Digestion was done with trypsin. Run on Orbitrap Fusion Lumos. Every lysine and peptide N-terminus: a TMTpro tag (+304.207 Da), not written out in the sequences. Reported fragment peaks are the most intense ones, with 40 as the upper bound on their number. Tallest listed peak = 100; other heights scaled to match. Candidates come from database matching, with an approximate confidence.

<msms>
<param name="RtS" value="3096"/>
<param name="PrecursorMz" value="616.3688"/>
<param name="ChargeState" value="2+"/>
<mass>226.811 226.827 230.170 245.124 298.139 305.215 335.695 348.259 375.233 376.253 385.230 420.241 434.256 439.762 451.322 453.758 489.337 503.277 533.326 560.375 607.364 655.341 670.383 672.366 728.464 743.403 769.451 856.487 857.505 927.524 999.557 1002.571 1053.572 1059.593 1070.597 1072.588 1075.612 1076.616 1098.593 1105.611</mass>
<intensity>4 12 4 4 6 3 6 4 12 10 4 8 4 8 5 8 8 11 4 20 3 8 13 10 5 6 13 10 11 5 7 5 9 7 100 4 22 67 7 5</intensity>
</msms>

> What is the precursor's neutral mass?
In daltons, 1230.723, from (m/z − 1.00728) × 2.

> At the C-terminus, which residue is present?
Arginine, R.

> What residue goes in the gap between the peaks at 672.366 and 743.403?
Observed 71.037, residue mass 71.037, matched to alanine (A).

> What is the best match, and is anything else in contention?
ALAPAEISR
How sure: confident
Other contenders: none close

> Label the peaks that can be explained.
375.23: y3
672.37: y6
743.40: y7
856.49: y8
376.25: b1
489.34: b2
560.38: b3
728.46: b5
857.51: b6
245.12: y2-NH3
655.34: y6-NH3
420.24: y8-NH3++
348.26: a1
607.36: p-H2O++
298.14: internal PAE
305.22: intact tag

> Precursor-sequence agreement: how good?
The calculated m/z is 616.3701, so the error is -2.1 ppm.

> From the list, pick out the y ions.
y3, y6, y7 and y8.